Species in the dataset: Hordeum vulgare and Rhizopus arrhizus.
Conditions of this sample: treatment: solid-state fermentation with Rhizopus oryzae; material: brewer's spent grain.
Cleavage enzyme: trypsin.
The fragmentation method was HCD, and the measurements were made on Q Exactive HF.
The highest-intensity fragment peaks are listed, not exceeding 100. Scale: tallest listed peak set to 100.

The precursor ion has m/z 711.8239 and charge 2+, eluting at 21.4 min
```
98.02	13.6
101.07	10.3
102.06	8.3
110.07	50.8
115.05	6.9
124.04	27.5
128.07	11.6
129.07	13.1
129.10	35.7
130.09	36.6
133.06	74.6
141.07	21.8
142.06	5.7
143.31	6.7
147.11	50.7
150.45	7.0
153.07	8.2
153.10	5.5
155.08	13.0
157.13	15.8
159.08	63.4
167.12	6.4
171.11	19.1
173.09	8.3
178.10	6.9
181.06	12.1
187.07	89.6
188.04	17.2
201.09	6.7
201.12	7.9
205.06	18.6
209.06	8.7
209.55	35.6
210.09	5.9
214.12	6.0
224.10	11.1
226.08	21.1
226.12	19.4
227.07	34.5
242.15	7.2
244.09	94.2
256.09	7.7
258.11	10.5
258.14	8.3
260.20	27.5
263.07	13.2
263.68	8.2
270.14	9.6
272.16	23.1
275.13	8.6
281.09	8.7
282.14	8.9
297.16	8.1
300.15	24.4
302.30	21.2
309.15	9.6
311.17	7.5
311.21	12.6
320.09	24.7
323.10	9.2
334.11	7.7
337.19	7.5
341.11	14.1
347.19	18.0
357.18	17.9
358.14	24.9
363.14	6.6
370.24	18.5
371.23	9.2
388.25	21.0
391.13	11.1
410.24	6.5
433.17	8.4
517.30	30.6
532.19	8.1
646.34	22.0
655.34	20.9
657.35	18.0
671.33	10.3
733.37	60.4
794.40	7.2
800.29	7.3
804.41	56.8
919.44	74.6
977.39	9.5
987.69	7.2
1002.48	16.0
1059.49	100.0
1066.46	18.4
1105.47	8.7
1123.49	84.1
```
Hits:
- DAIGM(ox)DASEEQIK 0.99
PTMs: oxidation on M5
Formula: C57H95N15O25S
Monoisotopic mass: 1421.6344 Da
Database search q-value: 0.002
Residues whose order the peaks leave open: D1-A2
Assigned peaks:
m/z 101.07: immonium Q
m/z 102.06: immonium E
m/z 129.10: y1-H2O
m/z 130.09: y1-NH3
m/z 147.11: y1
m/z 159.08: a2
m/z 187.07: b2
m/z 242.15: int AIG
m/z 260.20: y2
m/z 272.16: a3
m/z 282.14: b3-H2O
m/z 300.15: b3
m/z 320.09: int GM(ox)D
m/z 334.11: int M(ox)DA
m/z 357.18: b4
m/z 370.24: y3-H2O
m/z 371.23: y3-NH3
m/z 388.25: y3
m/z 391.13: int GM(ox)DA
m/z 433.17: int IGM(ox)D
m/z 517.30: y4
m/z 646.34: y5
m/z 733.37: y6
m/z 804.41: y7
m/z 919.44: y8
m/z 1002.48: y9-CH4SO
m/z 1059.49: y10-CH4SO
m/z 1066.46: y9
m/z 1105.47: y10-H2O
m/z 1123.49: y10